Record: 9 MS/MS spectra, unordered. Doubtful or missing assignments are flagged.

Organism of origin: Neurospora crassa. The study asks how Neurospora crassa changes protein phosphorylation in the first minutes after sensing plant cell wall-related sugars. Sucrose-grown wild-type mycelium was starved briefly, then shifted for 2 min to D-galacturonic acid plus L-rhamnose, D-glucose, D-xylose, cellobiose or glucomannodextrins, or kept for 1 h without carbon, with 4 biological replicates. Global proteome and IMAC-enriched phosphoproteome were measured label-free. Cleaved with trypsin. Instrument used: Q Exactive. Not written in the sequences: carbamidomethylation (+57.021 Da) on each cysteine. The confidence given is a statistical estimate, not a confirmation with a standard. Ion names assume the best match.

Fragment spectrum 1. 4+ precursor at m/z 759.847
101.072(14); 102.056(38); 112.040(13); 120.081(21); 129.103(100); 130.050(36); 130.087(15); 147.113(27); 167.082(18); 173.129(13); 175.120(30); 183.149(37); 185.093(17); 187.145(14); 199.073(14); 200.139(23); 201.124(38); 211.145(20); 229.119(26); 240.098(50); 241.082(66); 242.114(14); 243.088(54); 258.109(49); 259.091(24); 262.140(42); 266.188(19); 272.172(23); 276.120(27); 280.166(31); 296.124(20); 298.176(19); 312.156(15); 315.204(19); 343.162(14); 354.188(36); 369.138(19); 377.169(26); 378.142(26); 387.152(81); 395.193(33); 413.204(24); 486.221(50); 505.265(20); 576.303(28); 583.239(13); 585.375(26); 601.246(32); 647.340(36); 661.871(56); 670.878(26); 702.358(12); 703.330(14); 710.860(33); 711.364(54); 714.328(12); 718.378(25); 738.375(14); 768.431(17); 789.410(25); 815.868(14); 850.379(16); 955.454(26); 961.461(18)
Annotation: y1-18 (129.103) | b3 (387.152) | b2-18 (241.082) | b4 (486.221) | int. DAA (258.109) | y2 (262.140) | a1 (102.056) | b1 (130.050) | y6 (647.340) | b5 (601.246) | y5 (576.303) | y1 (147.113) | y3 (377.169) | y20-98(2+) (955.454) | int. PIS[Phospho] (378.142) | y8 (789.410) | y7 (718.378) | b2 (259.091) | y4 (505.265) | b3-18 (369.138) | y10 (961.461) | y18-98(2+) (850.379) | y1-17 (130.087) | imm(Q) (101.072) | int. QVD (343.162) | y17(2+) (815.868) | b5-18 (583.239) | b6 (714.328)
Proposed sequence: [Acetyl]-SEQVDLTTIPIS[Phospho]PEGGNTNGDAAAAKDDK
Confidence in the match: high
Backbone bonds with an ion: 16 of 28; Protein: Eukaryotic translation initiation factor 4E (NCU02076, Q7SEY8); Residues the ladder does not order: T7-S12, P13-N19, G20-D21

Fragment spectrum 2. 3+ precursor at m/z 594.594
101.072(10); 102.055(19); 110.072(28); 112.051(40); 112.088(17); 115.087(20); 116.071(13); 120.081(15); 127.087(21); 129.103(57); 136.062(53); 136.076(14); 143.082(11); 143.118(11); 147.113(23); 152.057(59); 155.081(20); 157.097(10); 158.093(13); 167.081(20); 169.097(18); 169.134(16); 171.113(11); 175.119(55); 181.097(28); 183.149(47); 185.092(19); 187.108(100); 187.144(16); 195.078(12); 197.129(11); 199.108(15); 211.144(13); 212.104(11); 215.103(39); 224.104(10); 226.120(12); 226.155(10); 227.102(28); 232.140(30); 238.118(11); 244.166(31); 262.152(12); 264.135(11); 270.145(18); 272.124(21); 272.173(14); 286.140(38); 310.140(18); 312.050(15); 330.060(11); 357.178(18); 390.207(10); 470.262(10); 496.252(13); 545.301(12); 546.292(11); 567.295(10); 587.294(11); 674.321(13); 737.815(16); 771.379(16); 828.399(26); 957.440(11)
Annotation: a2 (187.108) | y1 (175.119) | b2 (215.103) | b3 (286.140) | y8-98 (828.399) | int. VGD (272.124) | imm(E) (102.055) | b4 (357.178) | imm(R-17) (112.088) | y7-98 (771.379) | y1-17 (158.093) | y6-98 (674.321) | y2 (262.152) | y9-98 (957.440) | y5-98 (587.294) | imm(Q) (101.072) | y3 (390.207)
Proposed sequence: DVAAVGDVEGPSQS[Phospho]QSR
Confidence in the match: high
Other candidates: DVAAVGDVEGPS[Phospho]QSQSR, very low
Backbone bonds with an ion: 6 of 16; Protein: Na/H antiporter (NCU01724, Q1K4T7); Residues the ladder does not order: D1-V2, V5-S14

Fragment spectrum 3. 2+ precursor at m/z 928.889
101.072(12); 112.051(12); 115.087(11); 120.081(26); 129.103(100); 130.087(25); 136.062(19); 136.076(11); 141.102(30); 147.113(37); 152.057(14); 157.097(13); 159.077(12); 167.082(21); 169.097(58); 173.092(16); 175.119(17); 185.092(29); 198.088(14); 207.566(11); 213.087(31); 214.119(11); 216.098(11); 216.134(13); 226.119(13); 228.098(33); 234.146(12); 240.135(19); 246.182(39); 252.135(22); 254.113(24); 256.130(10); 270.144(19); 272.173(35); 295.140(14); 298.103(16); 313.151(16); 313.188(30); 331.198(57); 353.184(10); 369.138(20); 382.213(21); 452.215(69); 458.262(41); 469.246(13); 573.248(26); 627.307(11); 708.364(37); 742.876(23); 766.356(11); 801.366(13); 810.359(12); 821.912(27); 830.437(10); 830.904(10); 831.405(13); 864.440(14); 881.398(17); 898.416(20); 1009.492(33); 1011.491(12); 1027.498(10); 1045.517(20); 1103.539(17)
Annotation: y1-18 (129.103) | b9-98(2+) (452.215) | y3 (331.198) | y1 (147.113) | b3-98 (228.098) | y3-18 (313.188) | imm(F) (120.081) | y1-17 (130.087) | y2-18 (216.134) | y2 (234.146) | b2 (159.077) | y14(2+) (766.356)
Proposed sequence: SAS[Phospho]PSKFESLASSS[Phospho]PSK
Confidence in the match: very low
Other candidates: S[Phospho]ASPSKFESLASSS[Phospho]PSK, very low; SAS[Phospho]PSKFES[Phospho]LASSSPSK, very low; SAS[Phospho]PSKFESLAS[Phospho]SSPSK, very low

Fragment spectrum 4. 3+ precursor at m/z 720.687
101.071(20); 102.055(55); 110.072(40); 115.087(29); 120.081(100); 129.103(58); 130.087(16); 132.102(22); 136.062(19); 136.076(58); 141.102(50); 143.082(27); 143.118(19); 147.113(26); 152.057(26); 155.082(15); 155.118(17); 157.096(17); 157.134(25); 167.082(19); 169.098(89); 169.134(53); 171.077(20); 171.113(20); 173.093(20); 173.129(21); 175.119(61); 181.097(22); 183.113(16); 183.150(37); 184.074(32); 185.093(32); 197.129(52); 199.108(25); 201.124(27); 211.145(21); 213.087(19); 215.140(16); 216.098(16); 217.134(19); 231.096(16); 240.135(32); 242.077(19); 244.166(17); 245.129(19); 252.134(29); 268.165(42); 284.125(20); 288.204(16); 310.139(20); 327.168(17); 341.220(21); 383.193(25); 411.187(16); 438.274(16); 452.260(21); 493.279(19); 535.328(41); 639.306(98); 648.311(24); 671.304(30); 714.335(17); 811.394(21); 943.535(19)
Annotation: imm(F) (120.081) | y1-18 (129.103) | y1 (147.113) | y3 (341.220) | y3(2+) (171.113) | y2 (244.166) | y1-17 (130.087)
Proposed sequence: DGPAGS[Phospho]AAAMRGLPPRSFPPK
Confidence in the match: very low
Other candidates: DGPAGSAAAMRGLPPRS[Phospho]FPPK, very low

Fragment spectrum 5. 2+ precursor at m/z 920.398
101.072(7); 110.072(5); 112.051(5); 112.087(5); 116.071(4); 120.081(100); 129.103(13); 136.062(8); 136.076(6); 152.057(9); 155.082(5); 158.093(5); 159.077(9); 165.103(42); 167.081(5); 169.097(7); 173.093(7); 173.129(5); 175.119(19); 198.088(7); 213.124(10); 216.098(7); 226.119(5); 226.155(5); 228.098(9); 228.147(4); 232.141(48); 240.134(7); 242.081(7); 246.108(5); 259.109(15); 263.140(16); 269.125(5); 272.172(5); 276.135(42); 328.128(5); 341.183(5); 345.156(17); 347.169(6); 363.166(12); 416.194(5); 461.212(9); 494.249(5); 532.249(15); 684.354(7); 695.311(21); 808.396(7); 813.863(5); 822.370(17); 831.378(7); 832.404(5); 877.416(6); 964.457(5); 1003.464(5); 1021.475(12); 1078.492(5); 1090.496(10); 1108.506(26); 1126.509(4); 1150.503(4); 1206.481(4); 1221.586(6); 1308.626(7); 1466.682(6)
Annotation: imm(F) (120.081) | y2 (232.141) | b2 (276.135) | y11-98 (1108.506) | y6 (695.311) | y1 (175.119) | b3-18 (345.156) | y5 (532.249) | b2-17 (259.109) | y10-98 (1021.475) | b3 (363.166) | int. SAS-18 (228.098) | int. SA (159.077) | y4 (461.212) | int. QS (216.098) | imm(Q) (101.072) | y7 (808.396) | int. QS-18 (198.088) | y13-98 (1308.626) | y3 (347.169) | imm(Y) (136.076) | y12-98 (1221.586) | y15-98 (1466.682) | y8-98 (877.416) | int. SAS (246.108) | y9-98 (964.457) | y1-17 (158.093) | b4-18 (416.194) | imm(R-17) (112.087) | y11 (1206.481)
Proposed sequence: FQSASISGSS[Phospho]IYANDGR
Confidence in the match: moderate
Other candidates: FQSASISGS[Phospho]SIYANDGR, very low
Protein: Sulfite reductase [NADPH] subunit beta (cys-4, Q7S8U6)

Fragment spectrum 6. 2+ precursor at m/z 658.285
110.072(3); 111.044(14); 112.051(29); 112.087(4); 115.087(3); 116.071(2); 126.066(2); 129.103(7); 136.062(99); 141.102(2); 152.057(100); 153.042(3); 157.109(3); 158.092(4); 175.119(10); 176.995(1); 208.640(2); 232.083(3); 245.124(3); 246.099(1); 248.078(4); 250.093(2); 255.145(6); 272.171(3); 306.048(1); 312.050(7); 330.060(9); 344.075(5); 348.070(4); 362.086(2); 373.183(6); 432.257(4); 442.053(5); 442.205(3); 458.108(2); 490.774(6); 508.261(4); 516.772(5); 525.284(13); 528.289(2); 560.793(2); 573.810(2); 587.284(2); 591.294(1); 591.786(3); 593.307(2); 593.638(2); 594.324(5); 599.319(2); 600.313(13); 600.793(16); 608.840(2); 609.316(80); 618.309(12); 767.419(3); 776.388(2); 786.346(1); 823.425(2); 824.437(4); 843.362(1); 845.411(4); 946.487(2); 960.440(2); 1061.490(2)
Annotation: y1 (175.119) | b3 (373.183) | imm(R-17) (112.087) | y4 (432.257) | y1-17 (158.092) | y8-98 (845.411) | y2-17 (245.124) | y1-18 (157.109) | b4-98 (442.205) | y10-98 (1061.490) | y7 (776.388) | y9-98 (960.440) | b8-98 (843.362) | b7-98 (786.346)
Proposed sequence: RTDS[Phospho]QSEGISR
Confidence in the match: high
Backbone bonds with an ion: 4 of 10; Protein: RING-type E3 ubiquitin transferase (NCU05314, Q7S8M0); Residues the ladder does not order: R1-D3, Q5-E7, G8-S10

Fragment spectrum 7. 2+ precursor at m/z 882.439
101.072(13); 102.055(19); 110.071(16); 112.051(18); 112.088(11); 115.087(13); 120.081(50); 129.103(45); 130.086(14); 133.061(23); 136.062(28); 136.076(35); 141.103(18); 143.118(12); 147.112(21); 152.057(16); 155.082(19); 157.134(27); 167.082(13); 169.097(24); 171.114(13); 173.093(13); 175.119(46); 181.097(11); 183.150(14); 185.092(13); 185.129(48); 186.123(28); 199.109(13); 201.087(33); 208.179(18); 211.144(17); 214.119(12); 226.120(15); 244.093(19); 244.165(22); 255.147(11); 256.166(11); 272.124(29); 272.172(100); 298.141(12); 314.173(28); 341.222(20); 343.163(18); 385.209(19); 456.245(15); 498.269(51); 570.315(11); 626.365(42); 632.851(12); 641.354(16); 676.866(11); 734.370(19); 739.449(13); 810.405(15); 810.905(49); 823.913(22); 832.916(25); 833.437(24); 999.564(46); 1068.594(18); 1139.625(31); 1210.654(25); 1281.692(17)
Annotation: y2 (272.172) | y4 (498.269) | b2 (185.129) | y8 (999.564) | y1 (175.119) | y5 (626.365) | imm(Y) (136.076) | int. AE (201.087) | y10-98 (1139.625) | int. AEA (272.124) | b3 (314.173) | a2 (157.134) | y11-98 (1210.654) | imm(E) (102.055) | b4 (385.209) | y9-98 (1068.594) | int. AEAA (343.163) | y12-98 (1281.692) | y12-98(2+) (641.354) | b5 (456.245) | y6 (739.449) | int. AE-28 (173.093) | int. AAA (214.119) | y2-17 (255.147) | imm(R-17) (112.088) | y13-98(2+) (676.866) | y10-98(2+) (570.315)
Proposed sequence: LAEAAAAS[Phospho]PYIKPEPR
Confidence in the match: very high
Backbone bonds with an ion: 10 of 15; Protein: Uncharacterized protein (NCU05265, Q7S8C0); Residues the ladder does not order: L1-A2, A6-S8, P9-Y10, P13-E14

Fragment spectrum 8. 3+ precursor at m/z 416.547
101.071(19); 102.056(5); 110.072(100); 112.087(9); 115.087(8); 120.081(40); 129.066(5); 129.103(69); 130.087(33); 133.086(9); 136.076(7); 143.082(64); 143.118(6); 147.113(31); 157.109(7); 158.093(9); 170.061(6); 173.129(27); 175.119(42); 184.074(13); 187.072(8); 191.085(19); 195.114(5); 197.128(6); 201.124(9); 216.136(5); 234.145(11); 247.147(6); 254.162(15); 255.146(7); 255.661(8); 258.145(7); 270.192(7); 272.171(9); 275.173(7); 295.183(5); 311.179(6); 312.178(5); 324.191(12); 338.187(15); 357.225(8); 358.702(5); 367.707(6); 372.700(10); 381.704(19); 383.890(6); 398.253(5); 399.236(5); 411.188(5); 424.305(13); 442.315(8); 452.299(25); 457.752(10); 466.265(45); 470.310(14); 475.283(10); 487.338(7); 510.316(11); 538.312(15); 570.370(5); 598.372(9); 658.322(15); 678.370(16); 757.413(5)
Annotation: imm(H) (110.072) | y1-18 (129.103) | y1-17 (130.087) | y1 (147.113) | b7-98(2+) (381.704) | imm(Q) (101.071) | b6-98(2+) (338.187) | b5-98 (538.312) | y5 (475.283) | y2-17 (201.124) | imm(R-17) (112.087) | y3 (275.173) | y3-17 (258.145) | b2 (270.192) | prec-98(3+) (383.890) | b3 (398.253)
Proposed sequence: RLQS[Phospho]AHSLGAK
Confidence in the match: very high
Backbone bonds with an ion: 5 of 10; Protein: Mitotic check point protein (NCU03237, Q7SGT3); Residues the ladder does not order: R1-L2, S4-H6, S7-L8, G9-A10

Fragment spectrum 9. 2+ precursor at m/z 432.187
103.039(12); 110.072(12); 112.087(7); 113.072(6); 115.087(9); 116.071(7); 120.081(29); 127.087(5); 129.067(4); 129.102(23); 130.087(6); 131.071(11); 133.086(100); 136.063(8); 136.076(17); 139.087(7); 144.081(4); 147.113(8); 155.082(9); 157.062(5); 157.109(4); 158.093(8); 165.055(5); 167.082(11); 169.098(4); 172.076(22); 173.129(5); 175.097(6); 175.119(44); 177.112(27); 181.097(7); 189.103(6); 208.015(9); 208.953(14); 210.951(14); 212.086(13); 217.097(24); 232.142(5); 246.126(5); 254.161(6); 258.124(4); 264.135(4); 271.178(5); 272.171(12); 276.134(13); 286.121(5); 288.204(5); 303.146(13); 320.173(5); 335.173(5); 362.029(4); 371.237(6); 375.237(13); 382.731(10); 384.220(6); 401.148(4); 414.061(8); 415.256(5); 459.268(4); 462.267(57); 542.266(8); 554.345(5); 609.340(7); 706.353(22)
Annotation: y4 (462.267) | y1 (175.119) | imm(F) (120.081) | y3 (375.237) | y1-17 (158.093) | imm(R-17) (112.087) | y5 (609.340) | b2-98 (157.062) | y2 (288.204) | y2-17 (271.178) | y1-18 (157.109)
Proposed sequence: SS[Phospho]FSSIR
Confidence in the match: low
Other candidates: S[Phospho]SFSSIR, very low
Protein: Leucine Rich Repeat domain-containing protein (NCU03462, Q7RWJ3)